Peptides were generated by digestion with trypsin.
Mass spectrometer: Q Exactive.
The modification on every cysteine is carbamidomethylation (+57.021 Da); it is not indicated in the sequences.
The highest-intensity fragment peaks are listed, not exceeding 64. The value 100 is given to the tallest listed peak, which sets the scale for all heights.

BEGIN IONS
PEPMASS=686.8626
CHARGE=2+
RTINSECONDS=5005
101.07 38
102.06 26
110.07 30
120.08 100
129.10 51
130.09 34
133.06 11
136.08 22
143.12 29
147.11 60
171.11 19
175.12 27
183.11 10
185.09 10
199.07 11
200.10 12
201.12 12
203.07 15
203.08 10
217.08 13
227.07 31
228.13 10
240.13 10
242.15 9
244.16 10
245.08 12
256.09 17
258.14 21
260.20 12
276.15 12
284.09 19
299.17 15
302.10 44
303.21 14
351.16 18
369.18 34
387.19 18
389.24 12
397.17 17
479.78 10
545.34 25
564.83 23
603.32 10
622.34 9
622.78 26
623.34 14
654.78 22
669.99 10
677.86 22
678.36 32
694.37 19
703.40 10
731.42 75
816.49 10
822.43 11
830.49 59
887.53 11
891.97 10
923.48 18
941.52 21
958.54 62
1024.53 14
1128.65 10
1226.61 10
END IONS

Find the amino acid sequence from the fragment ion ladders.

The uncharged mass of the precursor at m/z 686.8626 (2+) is 1371.711 Da.

Starting from water plus a proton (19.018), the y series reads from the C-terminus:
y1 147.11: +128.09 = K
y2 276.15: +129.04 = E
y3 389.24: +113.09 = L/I
y4 545.34: +156.10 = R
y5 731.42: +186.08 = W
y6 830.49: +99.07 = V
y7 958.54: +128.05 = Q
y9 1128.65: +170.11 = a gap that may be A + V, or G + L/I (this step gives no order)
Mass difference, last y ion to MH+: 244.07 = a gap that may be D + E (this step gives no order)

b ions in order from the N-terminus, measured from a proton (1.007):
b2 245.08: +244.07 = a gap that may be D + E, or M(+15.99) + P (this step gives no order)
b3 302.10: +57.02 = G
b? 1226.61: +924.51 = residues left unassigned
MH+ - H2O - last b ion: 128.10 = K

Across the two ladders, b 302.10 to the complement of y 958.54: 113.09 = L/I

So far the sequence reads <244.07>GLQVWRLEK, with masses in place of the unread parts. L is written for L/I.

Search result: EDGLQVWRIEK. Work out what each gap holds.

244.07 = ED (calculated 244.070)
Its calculated mass is 1371.715 Da, and the precursor gives 1371.711.

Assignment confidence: 99%
Interpreted peaks:
  101.07 Imm-Q
  102.06 a(1)
  129.10 y(1)-H2O
  130.09 y(1)-NH3
  143.12 int. GL-CO
  147.11 y(1)
  171.11 int. GL
  217.08 a(2)
  227.07 b(2)-H2O
  228.13 int. QV
  242.15 int. LQ
  245.08 b(2)
  258.14 y(2)-H2O
  276.15 y(2)
  284.09 b(3)-H2O
  299.17 int. GLQ
  302.10 b(3)
  389.24 y(3)
  397.17 b(4)-H2O
  479.78 y(7)²⁺
  545.34 y(4)
  564.83 y(9)²⁺
  622.34 y(10)²⁺
  677.86 prec-H2O²⁺
  678.36 prec-H2O²⁺+i
  731.42 y(5)
  830.49 y(6)
  941.52 y(7)-NH3
  958.54 y(7)
  1128.65 y(9)
  1226.61 b(10)